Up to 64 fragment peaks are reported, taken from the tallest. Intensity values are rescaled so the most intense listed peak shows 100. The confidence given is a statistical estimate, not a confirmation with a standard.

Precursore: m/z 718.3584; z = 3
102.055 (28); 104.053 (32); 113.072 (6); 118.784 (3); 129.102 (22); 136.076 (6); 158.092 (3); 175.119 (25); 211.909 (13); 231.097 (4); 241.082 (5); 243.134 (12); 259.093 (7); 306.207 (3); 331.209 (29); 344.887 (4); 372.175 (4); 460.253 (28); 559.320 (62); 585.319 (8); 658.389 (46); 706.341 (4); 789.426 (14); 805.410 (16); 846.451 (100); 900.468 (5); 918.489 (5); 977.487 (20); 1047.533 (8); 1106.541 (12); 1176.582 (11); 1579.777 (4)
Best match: GYKLEDVLEEMGMVVEGVR, 0.99
Elemental formula: C93H153N23O31S2; Bonds covered: 12 of 18; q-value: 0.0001; Protein's organism: Bacillus subtilis; Order not shown by the fragments: G1-D6, G17-V18
Peak identities:
175.119: y1
331.209: y3
460.253: y4
559.320: y5
658.389: y6
789.426: y7
846.451: y8
977.487: y9
1106.541: y10
706.341: b6
805.410: b7
918.489: b8
1047.533: b9
1176.582: b10
158.092: y1-17
231.097: int EE-28
241.082: int EE-18
243.134: int LE
259.093: int EE
372.175: int LEE
102.055: immonium E
104.053: immonium M
136.076: immonium Y

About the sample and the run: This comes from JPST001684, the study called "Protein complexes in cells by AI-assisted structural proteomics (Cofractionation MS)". Taxonomy: Bacillus subtilis subsp. subtilis str. 168. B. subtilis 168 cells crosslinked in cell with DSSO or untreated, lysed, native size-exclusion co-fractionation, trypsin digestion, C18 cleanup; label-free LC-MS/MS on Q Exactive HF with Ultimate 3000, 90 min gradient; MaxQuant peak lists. Sample conditions: strain: 168. The protease here was trypsin.